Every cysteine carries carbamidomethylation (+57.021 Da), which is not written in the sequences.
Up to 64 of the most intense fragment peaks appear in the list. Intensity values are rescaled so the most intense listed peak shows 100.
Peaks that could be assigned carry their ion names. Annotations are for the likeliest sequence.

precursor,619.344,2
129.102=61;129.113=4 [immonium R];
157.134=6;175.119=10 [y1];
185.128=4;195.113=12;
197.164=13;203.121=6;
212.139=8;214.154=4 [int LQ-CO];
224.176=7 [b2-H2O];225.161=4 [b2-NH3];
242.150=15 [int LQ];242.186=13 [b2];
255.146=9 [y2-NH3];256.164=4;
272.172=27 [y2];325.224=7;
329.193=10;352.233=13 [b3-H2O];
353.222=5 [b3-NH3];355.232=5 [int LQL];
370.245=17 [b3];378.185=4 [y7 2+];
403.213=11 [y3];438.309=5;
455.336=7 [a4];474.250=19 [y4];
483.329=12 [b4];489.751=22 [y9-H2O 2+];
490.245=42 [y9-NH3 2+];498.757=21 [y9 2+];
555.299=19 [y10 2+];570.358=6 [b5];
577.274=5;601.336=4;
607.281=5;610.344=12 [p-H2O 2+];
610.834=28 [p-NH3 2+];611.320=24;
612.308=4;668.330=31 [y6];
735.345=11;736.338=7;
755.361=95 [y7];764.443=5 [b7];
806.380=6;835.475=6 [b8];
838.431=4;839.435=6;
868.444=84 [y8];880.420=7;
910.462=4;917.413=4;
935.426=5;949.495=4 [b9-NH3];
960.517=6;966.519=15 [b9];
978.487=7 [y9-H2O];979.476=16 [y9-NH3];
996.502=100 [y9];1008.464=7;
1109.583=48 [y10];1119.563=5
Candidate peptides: {"KLQLSGHAMPR": 0.99}
Modified residues: none; Explained intensity: 75%; Backbone bonds with an ion: 9 of 10; Source protein: Stromal interaction molecule 1 (STIM1, Q13586); Precursor neutral mass: 1236.673 Da; Order not shown by the fragments: G6-H7
Probable co-eluting peptide: DGEEAGAYDGPR/2 at m/z 618.76, with y3 329.193, y5 607.281, y7 735.345, y8 806.380, y9 935.426

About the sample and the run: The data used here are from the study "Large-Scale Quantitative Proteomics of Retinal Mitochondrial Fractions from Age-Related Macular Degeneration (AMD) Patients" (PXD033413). Sample source (organism): Homo sapiens. Experimental condition: material: retinal pigment epithelium, organelle-enriched fraction; clinical group: no AMD (Minnesota Grading System stage 1). The sample was digested using trypsin. Spectra from Orbitrap Fusion Lumos.